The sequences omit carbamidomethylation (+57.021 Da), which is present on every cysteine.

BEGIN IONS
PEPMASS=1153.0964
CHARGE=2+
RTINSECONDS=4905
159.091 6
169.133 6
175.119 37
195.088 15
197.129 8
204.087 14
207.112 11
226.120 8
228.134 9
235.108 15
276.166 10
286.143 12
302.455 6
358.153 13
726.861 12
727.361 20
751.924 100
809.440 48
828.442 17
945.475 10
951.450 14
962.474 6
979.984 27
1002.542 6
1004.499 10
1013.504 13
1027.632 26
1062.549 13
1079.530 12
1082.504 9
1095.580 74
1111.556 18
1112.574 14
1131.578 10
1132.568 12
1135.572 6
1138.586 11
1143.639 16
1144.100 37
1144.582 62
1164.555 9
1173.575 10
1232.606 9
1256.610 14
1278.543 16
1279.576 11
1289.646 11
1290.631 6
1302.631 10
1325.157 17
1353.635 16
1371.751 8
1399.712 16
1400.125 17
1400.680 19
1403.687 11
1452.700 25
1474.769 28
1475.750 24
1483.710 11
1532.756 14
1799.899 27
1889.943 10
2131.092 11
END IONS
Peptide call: DAVLSSDDFGRDLASVQLLQR (90%)
Mods: none | Chemical formula: C98H161N29O35 | Precursor mass error: +3.1 ppm | Backbone bonds with an ion: 7 of 20 | Measured neutral mass: 2304.178 Da
Annotation: 751.924 [y13^2]; 1095.580 [y20^2]; 1144.582 [precursor-NH3^2]; 809.440 [y14^2]; 175.119 [y1]; 1144.100 [precursor-H2O^2]; 1027.632 [y9]; 1278.543 [b12]; 286.143 [b3]; 2131.092 [b20]; 1889.943 [b18]; 945.475 [b18^2]

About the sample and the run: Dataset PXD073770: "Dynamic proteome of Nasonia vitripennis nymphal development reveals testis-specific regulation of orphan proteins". Sample origin: Nasonia vitripennis. Digestion was done with trypsin. Run on Q Exactive HF.